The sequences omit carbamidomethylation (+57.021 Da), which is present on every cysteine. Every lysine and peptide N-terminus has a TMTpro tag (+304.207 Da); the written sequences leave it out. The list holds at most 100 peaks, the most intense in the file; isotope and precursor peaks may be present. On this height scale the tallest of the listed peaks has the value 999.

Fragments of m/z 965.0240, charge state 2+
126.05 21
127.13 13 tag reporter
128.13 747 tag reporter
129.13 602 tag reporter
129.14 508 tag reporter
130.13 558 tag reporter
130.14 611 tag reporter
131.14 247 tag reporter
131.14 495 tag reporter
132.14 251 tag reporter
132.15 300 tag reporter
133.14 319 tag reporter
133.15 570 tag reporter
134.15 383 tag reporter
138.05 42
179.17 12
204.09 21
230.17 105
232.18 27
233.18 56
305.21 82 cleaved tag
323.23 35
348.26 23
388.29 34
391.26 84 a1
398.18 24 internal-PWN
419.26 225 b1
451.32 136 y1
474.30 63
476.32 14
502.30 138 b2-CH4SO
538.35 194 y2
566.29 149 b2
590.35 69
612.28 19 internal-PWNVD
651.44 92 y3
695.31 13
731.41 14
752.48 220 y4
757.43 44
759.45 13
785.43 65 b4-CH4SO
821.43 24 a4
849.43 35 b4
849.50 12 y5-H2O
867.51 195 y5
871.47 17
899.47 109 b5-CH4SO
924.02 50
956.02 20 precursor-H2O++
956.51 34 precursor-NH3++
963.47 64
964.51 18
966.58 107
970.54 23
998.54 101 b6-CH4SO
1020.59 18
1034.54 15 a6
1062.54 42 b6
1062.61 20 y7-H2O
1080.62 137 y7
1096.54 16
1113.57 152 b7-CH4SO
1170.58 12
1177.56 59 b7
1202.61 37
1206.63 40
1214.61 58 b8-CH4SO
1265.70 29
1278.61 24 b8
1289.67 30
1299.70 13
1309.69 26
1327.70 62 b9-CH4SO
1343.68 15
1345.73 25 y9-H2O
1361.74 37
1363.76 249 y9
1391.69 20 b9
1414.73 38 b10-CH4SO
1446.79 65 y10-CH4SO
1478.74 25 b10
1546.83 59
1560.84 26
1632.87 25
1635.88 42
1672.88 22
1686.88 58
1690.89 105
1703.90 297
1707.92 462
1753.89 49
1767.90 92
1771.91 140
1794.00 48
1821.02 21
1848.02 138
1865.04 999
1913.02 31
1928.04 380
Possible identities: {"NM[Oxidation]PWNVDTLSK": 0.99}
Modifications: oxidation on M2
Formula: C73[13C]14H139N17[15N]4O25S
Monoisotopic mass: 1928.0323 Da
Precursor error: +0.6 ppm
Backbone bonds with an ion: 8 of 10
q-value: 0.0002
Source protein: Hsp90 co-chaperone Cdc37 (Cdc37, Q63692)
Position in protein: 112-122
Taxon: Rattus norvegicus
Precursor neutral mass: 1928.033 Da
Order taken from the database: P3-W4, N5-V6

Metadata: The sample was sourced from Rattus norvegicus. Recorded for this sample: material: hippocampus; time: aged (70 weeks old at start); tmt mix: ethanol gavage and water gavage rats; fraction: 6. Peptides were produced with trypsin as the protease. What were the spectra measured on? Q Exactive HF.